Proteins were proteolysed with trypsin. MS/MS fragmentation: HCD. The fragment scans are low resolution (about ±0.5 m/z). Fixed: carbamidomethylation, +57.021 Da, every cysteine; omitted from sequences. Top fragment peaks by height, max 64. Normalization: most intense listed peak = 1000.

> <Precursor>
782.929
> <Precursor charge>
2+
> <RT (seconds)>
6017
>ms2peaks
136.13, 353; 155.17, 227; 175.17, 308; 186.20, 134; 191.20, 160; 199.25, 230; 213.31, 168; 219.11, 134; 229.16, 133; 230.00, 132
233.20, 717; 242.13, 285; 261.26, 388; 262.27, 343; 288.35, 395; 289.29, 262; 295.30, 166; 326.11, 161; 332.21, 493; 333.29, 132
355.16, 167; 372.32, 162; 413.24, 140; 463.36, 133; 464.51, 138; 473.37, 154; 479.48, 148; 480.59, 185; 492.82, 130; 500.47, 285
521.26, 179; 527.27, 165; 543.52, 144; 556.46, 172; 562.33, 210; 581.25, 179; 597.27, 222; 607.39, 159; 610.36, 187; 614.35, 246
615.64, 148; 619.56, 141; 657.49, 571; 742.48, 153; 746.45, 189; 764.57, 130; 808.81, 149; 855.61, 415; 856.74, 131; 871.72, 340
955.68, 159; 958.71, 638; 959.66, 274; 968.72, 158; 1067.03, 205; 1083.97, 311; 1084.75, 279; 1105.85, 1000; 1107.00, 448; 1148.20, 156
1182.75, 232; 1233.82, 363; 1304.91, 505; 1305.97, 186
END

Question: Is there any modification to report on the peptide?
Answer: Yes, list oxidation on M1.

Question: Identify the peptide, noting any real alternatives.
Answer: M[Oxidation]IAQFSTIIAAINR
Estimated probability: 0.99

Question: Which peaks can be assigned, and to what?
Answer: 175.17 (y1) | 233.20 (a2) | 261.26 (b2) | 289.29 (y2) | 332.21 (b3) | 473.37 (y4) | 607.39 (b5) | 657.49 (y6) | 871.72 (y8) | 958.71 (y9) | 959.66 (y9 isotope) | 1105.85 (y10) | 1107.00 (y10 isotope) | 1233.82 (y11) | 1304.91 (y12) | 1305.97 (y12 isotope)

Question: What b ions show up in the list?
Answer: b2, b3 and b5.

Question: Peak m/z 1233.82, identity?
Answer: Assignment for m/z 1233.82: y11, i.e. the last 11 residues (QFSTIIAAINR), charge 1+.

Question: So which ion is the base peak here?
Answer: That's y10 at m/z 1105.85, in other words the last 10 residues (FSTIIAAINR), charge 1+.

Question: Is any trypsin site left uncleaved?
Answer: Count: 0.